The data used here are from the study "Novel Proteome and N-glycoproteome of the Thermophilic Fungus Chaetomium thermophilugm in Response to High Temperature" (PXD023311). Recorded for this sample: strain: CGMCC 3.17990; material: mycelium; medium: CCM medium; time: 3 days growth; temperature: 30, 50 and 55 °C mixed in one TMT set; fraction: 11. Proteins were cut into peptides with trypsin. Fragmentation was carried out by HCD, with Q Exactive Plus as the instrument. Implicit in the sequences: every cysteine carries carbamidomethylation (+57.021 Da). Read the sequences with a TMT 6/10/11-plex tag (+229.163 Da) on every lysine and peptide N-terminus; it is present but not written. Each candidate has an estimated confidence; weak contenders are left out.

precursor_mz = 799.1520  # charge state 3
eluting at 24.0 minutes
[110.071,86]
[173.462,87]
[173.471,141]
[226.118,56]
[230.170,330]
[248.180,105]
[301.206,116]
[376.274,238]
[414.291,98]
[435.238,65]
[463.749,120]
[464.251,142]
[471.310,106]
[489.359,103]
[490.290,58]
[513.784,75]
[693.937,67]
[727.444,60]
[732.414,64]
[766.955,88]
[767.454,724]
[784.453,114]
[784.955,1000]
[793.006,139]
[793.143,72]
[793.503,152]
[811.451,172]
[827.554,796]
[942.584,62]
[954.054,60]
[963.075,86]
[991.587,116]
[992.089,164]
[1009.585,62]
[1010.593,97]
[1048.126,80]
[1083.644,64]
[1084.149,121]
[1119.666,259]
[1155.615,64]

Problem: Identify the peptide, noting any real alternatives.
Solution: ALGPQDVVSKDPQLLK
Certainty: high
Other contenders: none

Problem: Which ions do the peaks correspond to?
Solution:
ion	m/z
y1	376.27
y2	489.36
y5	827.55
y6	942.58
y8(2+)	693.94
y10(2+)	793.01
y13(2+)	963.08
y14(2+)	991.59
y15(2+)	1048.13
b1	301.21
b2	414.29
b3	471.31
b6	811.45
b8	1009.59
b10(2+)	727.44
b11(2+)	784.96
b14(2+)	954.05
b15(2+)	1010.59
prec-H2O(3+)	793.14
internal PQ	226.12
tag ion	230.17
y10(2+) 13C	793.50
y14(2+) 13C	992.09

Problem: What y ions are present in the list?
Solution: y1, y2, y5, y6, y8, y10, y13, y14 and y15.

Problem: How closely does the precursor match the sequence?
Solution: The error is -4.7 ppm relative to the theoretical m/z of 799.1558.